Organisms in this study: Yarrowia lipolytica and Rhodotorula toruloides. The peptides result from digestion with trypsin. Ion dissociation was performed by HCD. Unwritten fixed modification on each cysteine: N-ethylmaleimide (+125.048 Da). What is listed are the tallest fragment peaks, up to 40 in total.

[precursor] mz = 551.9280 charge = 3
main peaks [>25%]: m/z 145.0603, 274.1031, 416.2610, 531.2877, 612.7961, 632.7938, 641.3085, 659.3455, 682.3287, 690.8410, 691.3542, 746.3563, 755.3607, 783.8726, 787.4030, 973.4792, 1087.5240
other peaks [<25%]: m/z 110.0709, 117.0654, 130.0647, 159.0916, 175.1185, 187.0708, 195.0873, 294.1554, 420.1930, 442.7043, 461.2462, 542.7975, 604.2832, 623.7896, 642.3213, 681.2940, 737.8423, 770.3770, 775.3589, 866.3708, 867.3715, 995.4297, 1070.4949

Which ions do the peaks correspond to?
- imm H, 110.0709
- a_2, 117.0654
- b_2, 145.0603
- imm W, 159.0916
- y_1, 175.1185
- int. GE, 187.0708
- int. GH, 195.0873
- b_3, 274.1031
- int. VGH, 294.1554
- y_3, 416.2610
- y_4, 531.2877
- y_9-17^2, 604.2832
- y_9^2, 612.7961
- y_10-17^2, 632.7938
- y_10^2, 641.3085
- y_5-17, 642.3213
- y_5, 659.3455
- b_7, 681.2940
- y_11-17^2, 682.3287
- y_11^2, 690.8410
- y_12-18^2, 746.3563
- y_12^2, 755.3607
- y_6-17, 770.3770
- y_13-17^2, 775.3589
- y_13^2, 783.8726
- y_6, 787.4030
- b_8, 867.3715
- y_7, 973.4792
- b_9, 995.4297
- y_8-17, 1070.4949
- y_8, 1087.5240

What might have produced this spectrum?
{"SGEVGHNWQQDQLR": "99%"}

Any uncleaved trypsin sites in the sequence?
Count: 0.

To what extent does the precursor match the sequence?
We calculate m/z 551.9291, so the error is -2.0 ppm.